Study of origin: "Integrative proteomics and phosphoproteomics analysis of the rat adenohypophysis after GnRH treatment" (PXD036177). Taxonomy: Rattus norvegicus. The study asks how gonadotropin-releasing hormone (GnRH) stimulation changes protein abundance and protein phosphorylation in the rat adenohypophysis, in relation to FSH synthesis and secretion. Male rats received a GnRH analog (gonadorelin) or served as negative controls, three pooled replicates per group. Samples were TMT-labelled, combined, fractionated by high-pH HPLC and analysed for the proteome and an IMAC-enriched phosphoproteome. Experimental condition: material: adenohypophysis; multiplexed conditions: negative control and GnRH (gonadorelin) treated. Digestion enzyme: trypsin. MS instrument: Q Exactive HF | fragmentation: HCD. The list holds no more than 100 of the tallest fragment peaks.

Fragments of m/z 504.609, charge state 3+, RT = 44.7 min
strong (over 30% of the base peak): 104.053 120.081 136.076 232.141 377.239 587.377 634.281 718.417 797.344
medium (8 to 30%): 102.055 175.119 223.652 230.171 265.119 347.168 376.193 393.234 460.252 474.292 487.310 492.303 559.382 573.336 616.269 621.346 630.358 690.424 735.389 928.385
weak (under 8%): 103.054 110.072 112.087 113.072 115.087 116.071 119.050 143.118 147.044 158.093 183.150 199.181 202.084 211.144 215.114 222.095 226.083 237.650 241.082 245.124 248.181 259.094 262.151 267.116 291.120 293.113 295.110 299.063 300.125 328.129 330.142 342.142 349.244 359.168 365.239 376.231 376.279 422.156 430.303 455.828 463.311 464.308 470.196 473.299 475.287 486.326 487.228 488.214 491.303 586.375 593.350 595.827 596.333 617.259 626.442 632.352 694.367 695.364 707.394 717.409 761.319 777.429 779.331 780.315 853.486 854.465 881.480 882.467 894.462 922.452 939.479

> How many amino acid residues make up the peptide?
Residue count: 11.

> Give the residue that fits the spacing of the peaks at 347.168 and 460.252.
The gap is 113.084, which matches leucine or isoleucine (L/I), residue mass 113.084.

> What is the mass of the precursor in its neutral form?
By the relation M = (m/z − 1.00728) × 3, M is 1510.805 Da.

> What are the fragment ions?
136.08 = imm. Y, 120.08 = imm. F, 232.14 = y2, 735.39 = b4, 630.36 = y6, 460.25 = y4, 230.17 = whole tag, 621.35 = b3, 474.29 = b2-H2O, 492.30 = b2, 175.12 = y1, 347.17 = y3, 102.06 = imm. E, 393.23 = b1, 573.34 = y5, 939.48 = b6, 158.09 = y1-NH3, 922.45 = b6-NH3, 112.09 = imm. R-NH3, 707.39 = a4, 330.14 = y3-NH3, 464.31 = a2, 777.43 = y7, 215.11 = y2-NH3, 365.24 = a1, 593.35 = a3

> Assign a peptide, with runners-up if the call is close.
* (+229.16)-YVENFGLIDGR	0.99
Probable co-eluting peptide: (+229.16)-FPLMYEENSR, 3+, precursor 505.59. Ions: 262.15 = y2, 376.19 = y3, 587.38 = b3, 634.28 = y5, 718.42 = b4, 797.34 = y6, 881.48 = b5, 928.39 = y7